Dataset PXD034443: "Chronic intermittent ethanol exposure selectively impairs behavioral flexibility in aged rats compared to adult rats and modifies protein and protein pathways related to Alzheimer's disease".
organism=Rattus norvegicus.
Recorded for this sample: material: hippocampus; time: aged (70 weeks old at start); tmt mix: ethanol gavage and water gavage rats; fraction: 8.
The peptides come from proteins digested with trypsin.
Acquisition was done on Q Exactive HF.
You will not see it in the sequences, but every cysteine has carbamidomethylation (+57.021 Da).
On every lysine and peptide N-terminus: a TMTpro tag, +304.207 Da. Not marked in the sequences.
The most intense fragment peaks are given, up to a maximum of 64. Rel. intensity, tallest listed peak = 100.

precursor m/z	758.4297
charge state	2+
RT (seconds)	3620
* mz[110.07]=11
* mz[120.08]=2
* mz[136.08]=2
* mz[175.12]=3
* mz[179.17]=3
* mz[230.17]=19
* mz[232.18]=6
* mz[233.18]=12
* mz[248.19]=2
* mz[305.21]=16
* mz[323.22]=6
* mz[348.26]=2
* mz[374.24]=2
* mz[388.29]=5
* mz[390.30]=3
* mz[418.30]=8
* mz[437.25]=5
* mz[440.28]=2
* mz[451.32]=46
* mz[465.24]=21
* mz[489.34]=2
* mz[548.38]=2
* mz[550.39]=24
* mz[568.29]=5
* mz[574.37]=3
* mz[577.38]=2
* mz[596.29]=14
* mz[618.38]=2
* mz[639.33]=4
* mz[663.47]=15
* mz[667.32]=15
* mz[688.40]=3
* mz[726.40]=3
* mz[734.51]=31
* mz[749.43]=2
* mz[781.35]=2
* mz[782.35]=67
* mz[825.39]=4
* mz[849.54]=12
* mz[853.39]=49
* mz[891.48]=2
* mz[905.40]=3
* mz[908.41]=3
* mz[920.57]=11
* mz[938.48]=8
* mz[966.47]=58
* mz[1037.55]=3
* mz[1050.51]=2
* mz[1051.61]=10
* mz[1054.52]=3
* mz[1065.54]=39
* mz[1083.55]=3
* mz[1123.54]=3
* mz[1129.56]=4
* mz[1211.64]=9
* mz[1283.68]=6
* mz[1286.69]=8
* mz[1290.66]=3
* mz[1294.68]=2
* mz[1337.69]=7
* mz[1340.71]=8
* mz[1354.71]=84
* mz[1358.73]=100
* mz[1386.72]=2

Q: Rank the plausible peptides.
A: CMADALVK
Match confidence: 0.99
Lower-ranked matches: none in contention

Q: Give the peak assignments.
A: y1+ at 451.32 | y2+ at 550.39 | y3+ at 663.47 | y4+ at 734.51 | y5+ at 849.54 | y6+ at 920.57 | y7+ at 1051.61 | b1+ at 465.24 | b2+ at 596.29 | b3+ at 667.32 | b4+ at 782.35 | b5+ at 853.39 | b6+ at 966.47 | b7+ at 1065.54 | a1+ at 437.25 | a2+ at 568.29 | a3+ at 639.33 | a5+ at 825.39 | a6+ at 938.48 | a7+ at 1037.55 | precursor-H2O++ at 749.43 | cleaved tag at 305.21

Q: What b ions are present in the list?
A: b1, b2, b3, b4, b5, b6 and b7.

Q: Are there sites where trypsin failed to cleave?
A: None present.

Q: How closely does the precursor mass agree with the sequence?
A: theoretical_mz=758.4296; error=+0.2 ppm.

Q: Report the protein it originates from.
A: MICOS complex subunit Mic10 (Micos10, B2RYW8), residues 13 to 20.